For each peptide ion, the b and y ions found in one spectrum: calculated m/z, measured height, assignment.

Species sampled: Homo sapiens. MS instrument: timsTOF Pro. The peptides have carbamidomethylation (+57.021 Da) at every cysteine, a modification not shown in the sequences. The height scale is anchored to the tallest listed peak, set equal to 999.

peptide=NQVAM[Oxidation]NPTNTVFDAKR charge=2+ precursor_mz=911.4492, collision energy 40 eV
243.1088 999 b2
303.2139 816 y2
342.1772 489 b3
374.2510 601 y3
413.2143 469 b4
489.2780 102 y4
560.2497 449 b5
636.3464 377 y5
674.2927 693 b6
735.4148 235 y6
836.4625 683 y7
872.3931 724 b8
1051.5531 265 y9
1148.6058 285 y10
1262.6488 918 y11
1409.6842 255 y12
1480.7213 102 y13

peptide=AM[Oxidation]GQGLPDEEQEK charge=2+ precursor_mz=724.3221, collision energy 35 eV
219.0798 303 b2
276.1013 201 b3
276.1554 332 y2
404.1598 217 b4
404.2140 303 y3
461.1813 221 b5
533.2566 94 y4
574.2654 377 b6
662.2991 221 y5
671.3181 197 b7
777.3261 209 y6
786.3451 295 b8
874.3788 999 y7
915.3876 127 b9
987.4630 180 y8
1044.4303 45 b10
1044.4844 213 y9
1172.5430 201 y10
1229.5645 184 y11

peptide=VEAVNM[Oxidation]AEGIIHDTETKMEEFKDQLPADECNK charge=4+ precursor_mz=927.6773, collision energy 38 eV
229.1183 652 b2
261.1557 469 y2
300.1554 304 b3
399.2238 999 b4
417.1765 981 y7^2
513.2667 547 b5
550.2289 269 y4
833.3458 556 y7
917.4033 460 b9
927.9487 739 b17^2
1122.5116 452 b20^2

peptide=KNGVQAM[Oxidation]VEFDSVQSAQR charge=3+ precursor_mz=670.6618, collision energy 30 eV
295.1562 365 y5^2
300.1666 282 b3
303.1775 198 y2
373.1867 471 b7^2
374.2146 180 y3
399.2350 211 b4
422.7209 198 b8^2
445.7200 475 y8^2
461.2467 718 y4
487.2422 695 b9^2
519.2542 502 y9^2
527.2936 348 b5
583.7755 255 y10^2
589.3052 999 y5
598.3307 533 b6
618.2899 286 b11^2
633.3097 238 y11^2
661.8059 167 b12^2
688.3737 370 y6
711.3401 202 b13^2
745.3661 471 b7
775.3694 260 b14^2
775.4057 290 y7
806.3752 48 y14^2
844.4346 246 b8
890.4326 409 y8
973.4772 330 b9
1037.5011 440 y9
1120.5455 123 b10
1166.5437 176 y10
1265.6121 180 y11
1322.6045 44 b12
1421.6730 158 b13